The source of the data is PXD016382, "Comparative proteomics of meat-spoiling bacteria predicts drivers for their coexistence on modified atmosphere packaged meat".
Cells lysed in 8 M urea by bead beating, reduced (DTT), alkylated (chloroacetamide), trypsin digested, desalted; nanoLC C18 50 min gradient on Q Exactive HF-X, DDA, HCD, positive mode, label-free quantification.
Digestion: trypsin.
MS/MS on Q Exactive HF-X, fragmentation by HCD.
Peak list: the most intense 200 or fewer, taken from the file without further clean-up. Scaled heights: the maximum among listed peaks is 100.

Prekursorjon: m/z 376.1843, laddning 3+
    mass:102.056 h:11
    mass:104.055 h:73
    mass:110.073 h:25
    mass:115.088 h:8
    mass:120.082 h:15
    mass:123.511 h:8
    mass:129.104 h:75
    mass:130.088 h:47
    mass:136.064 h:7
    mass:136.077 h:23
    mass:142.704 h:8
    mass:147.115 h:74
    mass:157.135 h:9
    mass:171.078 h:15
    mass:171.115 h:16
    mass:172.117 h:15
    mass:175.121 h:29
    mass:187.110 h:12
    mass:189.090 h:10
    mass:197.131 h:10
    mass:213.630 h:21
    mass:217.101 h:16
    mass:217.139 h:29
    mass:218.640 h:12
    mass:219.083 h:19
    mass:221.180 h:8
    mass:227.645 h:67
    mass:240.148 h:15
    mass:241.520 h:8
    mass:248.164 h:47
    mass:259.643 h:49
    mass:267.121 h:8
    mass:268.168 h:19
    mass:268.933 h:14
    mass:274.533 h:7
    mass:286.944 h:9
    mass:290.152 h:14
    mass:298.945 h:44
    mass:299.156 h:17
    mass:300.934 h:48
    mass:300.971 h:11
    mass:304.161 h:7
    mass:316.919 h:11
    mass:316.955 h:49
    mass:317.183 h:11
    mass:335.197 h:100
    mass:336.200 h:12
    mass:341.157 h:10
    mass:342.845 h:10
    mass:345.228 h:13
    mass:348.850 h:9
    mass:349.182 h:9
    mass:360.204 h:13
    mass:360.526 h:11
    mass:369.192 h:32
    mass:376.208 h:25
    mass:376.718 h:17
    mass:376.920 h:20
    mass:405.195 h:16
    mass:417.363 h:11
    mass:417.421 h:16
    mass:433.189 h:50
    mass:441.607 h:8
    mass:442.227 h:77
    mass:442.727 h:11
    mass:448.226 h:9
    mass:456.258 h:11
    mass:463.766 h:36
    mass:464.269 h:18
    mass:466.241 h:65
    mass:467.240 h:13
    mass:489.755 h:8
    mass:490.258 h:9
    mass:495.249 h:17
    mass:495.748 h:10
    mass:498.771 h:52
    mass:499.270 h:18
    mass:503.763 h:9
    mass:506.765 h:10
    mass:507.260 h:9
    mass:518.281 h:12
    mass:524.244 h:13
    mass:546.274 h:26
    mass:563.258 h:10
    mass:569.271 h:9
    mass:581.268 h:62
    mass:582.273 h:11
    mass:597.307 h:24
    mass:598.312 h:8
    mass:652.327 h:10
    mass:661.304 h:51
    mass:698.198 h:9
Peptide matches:
1. M(+15.99)REIDMSTK	near certain
Mods: oxidation on M1 | Formula: C44H79N13O17S2 | Calculated monoisotopic mass: 1125.5158 Da | Bonds covered: 7 of 8
Labelled peaks: immonium E (102.056), immonium M (104.055), y1-H2O (129.104), y1-NH3 (130.088), y1 (147.115), b3++ (217.101), b2-CH4SO (240.148), y2 (248.164), y3-H2O (317.183), y3 (335.197), y3 M+1 (336.200), b3-CH4SO (369.192), a3 (405.195), b3 (433.189), y4-H2O (448.226), y4 (466.241), y4 M+1 (467.240), y8++ (490.258), a4 (518.281), b4 (546.274), y5-H2O (563.258), y5 (581.268), y5 M+1 (582.273), b5-CH4SO (597.307), b5-CH4SO M+1 (598.312), b5 (661.304)